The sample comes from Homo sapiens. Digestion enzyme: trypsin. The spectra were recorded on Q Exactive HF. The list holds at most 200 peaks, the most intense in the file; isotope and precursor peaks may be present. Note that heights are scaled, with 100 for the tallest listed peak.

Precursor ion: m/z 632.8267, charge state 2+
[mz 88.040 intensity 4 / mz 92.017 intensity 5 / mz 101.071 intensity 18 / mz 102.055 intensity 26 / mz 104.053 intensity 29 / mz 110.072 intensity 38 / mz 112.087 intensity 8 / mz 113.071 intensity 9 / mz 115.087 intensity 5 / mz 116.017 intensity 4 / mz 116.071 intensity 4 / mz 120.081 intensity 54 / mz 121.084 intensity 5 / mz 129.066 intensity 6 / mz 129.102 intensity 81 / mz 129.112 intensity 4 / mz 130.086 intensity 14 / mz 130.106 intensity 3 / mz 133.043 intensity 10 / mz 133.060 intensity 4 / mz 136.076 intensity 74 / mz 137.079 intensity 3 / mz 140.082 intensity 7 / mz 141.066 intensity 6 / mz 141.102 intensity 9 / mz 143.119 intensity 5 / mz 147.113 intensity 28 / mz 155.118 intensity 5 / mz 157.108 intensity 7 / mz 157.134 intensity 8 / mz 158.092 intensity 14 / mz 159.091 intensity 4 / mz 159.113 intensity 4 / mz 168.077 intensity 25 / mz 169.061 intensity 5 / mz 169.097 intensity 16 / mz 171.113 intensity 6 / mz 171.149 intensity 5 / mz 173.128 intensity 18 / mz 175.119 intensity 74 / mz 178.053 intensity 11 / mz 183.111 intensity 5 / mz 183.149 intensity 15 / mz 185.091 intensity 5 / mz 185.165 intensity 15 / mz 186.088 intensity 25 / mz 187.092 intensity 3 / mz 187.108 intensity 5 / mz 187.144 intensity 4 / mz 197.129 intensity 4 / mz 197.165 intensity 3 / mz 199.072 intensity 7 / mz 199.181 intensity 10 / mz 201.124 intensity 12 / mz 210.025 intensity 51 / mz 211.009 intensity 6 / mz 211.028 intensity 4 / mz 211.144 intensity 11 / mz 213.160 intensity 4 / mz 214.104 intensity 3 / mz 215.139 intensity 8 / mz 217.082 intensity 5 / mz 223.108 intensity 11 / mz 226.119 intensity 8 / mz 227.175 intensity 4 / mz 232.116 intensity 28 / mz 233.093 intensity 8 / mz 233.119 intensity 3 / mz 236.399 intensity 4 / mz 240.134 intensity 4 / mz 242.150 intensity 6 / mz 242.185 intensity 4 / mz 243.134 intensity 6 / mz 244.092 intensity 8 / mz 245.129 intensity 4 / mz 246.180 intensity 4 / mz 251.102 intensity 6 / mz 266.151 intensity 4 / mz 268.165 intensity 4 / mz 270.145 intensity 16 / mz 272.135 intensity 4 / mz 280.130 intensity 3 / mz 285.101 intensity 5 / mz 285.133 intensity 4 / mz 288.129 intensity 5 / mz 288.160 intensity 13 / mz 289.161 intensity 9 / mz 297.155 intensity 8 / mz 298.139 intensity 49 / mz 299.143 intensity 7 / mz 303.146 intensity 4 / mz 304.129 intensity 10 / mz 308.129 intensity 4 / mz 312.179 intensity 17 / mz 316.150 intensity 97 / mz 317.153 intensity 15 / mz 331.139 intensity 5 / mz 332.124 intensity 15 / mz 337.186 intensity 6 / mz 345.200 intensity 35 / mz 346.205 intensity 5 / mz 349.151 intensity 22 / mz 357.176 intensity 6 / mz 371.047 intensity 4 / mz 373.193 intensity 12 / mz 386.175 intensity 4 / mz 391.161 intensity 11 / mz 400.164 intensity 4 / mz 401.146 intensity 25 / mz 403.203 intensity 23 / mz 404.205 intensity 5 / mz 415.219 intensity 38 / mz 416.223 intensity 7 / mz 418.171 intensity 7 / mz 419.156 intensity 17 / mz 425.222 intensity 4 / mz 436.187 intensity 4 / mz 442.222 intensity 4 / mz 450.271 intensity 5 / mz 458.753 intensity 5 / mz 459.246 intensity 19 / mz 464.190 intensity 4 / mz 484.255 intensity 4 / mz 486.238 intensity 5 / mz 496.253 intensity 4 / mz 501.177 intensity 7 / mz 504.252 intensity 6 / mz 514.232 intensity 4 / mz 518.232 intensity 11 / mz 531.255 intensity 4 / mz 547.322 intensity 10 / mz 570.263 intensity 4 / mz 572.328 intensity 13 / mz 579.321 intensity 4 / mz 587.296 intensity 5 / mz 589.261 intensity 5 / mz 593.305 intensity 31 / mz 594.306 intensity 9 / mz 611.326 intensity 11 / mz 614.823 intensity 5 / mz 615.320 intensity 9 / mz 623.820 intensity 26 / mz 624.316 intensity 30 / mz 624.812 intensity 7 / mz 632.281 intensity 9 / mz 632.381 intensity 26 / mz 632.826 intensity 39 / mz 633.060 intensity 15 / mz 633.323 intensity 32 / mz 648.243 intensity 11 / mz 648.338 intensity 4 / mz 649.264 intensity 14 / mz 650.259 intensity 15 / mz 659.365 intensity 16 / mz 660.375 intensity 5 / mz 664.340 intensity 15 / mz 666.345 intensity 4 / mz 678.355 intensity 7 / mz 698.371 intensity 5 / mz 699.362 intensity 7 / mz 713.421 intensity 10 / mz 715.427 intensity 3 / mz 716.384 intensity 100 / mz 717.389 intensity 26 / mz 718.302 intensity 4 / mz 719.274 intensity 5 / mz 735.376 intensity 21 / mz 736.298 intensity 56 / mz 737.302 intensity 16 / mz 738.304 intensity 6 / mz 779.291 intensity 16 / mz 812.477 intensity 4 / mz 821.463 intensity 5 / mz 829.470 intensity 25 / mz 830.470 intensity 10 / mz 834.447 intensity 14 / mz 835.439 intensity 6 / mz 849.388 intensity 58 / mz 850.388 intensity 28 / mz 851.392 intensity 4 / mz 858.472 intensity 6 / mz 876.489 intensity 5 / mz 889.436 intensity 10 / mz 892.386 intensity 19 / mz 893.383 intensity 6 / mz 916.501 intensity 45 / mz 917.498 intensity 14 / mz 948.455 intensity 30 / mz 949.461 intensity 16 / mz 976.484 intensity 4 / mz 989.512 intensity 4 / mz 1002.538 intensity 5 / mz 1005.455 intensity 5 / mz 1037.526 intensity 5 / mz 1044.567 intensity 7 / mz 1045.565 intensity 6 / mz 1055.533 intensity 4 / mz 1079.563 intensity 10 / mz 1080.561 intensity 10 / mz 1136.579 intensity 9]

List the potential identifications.
QGYSLGSLFHR [99%]

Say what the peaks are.
y1 175.119
y2 312.179
y3 459.246
y4 572.328
y5 659.365
y6 716.384
y7 829.470
y8 916.501
y8^2 458.753
y9 1079.563
y10 1136.579
b2 186.088
b3 349.151
b4 436.187
y1-H2O 157.108
y3-NH3 442.222
y6-H2O 698.371
y6-NH3 699.362
b2-H2O 168.077
b2-NH3 169.061
b3-H2O 331.139
b3-NH3 332.124
b4-H2O 418.171
b4-NH3 419.156
b5-H2O 531.255
b6-NH3 589.261
a1 101.071
a2 158.092
precursor-H2O^2 623.820
precursor-NH3^2 624.316
precursor^2 632.826
immonium H 110.072
immonium R-NH3 112.087
immonium F 120.081
immonium R 129.112
immonium Y 136.076
immonium F isotope 121.084
immonium Y isotope 137.079
b2 isotope 187.092
precursor-NH3^2 isotope 624.812
precursor^2 isotope 633.323
y6 isotope 717.389
y7 isotope 830.470
y8 isotope 917.498
y9 isotope 1080.561

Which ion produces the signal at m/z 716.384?
The peak at m/z 716.384 comes from y6, that is, the last 6 residues (GSLFHR), charge 1+.

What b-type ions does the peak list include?
b2, b3 and b4.